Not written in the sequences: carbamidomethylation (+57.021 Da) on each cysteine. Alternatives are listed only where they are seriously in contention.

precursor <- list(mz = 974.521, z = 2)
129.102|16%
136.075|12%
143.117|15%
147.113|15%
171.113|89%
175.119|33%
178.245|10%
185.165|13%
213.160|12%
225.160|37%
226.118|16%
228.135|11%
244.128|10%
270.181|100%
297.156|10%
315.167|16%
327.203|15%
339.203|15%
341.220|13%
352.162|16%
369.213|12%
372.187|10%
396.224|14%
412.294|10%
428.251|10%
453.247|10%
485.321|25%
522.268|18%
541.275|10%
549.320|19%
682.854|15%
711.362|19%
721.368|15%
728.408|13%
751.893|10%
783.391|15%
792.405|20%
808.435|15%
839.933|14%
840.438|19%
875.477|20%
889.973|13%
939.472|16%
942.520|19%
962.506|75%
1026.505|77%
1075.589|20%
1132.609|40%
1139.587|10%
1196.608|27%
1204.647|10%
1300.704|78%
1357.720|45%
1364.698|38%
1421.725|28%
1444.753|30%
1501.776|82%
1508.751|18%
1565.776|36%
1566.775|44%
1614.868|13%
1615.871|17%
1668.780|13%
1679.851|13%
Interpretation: VAVIGSGPAGLSFAGDM[Oxidation]VKR, probability 99%
Calculated mass: 1947.0248 Da
Bonds covered: 14 of 19
Measured neutral mass: 1947.027 Da
Order not shown by the fragments: V1-A2, P8-A9, G15-D16, M17-K19
Peak assignments:
143.117  a2
171.113  b2
175.119  y1
226.118  internal-GPA
270.181  b3
315.167  internal-IGSG
339.203  internal-PAGL
341.220  internal-AVIG
485.321  y4-CH4SO
549.320  y4
682.854  y13 2+
711.362  y14 2+
721.368  y6
728.408  y7-CH4SO
783.391  y16 2+
792.405  y7
839.933  y17 2+
840.438  y17 2+ iso1
875.477  y8-CH4SO
939.472  y8
942.520  parent-CH4SO 2+
962.506  y9-CH4SO
1026.505  y9
1075.589  y10-CH4SO
1132.609  y11-CH4SO
1139.587  y10
1196.608  y11
1300.704  y13-CH4SO
1357.720  y14-CH4SO
1364.698  y13
1421.725  y14
1444.753  y15-CH4SO
1501.776  y16-CH4SO
1508.751  y15
1565.776  y16
1566.775  y16 iso1
1614.868  y17-CH4SO
1615.871  y17-CH4SO iso1

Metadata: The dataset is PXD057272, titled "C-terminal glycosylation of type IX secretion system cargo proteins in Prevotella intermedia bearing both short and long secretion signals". Organism: Prevotella intermedia ATCC 25611 = DSM 20706. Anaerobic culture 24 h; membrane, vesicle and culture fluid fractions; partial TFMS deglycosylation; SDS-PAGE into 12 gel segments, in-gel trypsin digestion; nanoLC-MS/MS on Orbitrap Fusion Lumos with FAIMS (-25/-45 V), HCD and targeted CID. The sample: strain: ATCC 25611; medium: brain-heart infusion and tryptic soy broth with hemin, vitamin K and cysteine; time: 24 h growth. The enzyme used for digestion was trypsin. The instrument used was Orbitrap Fusion Lumos.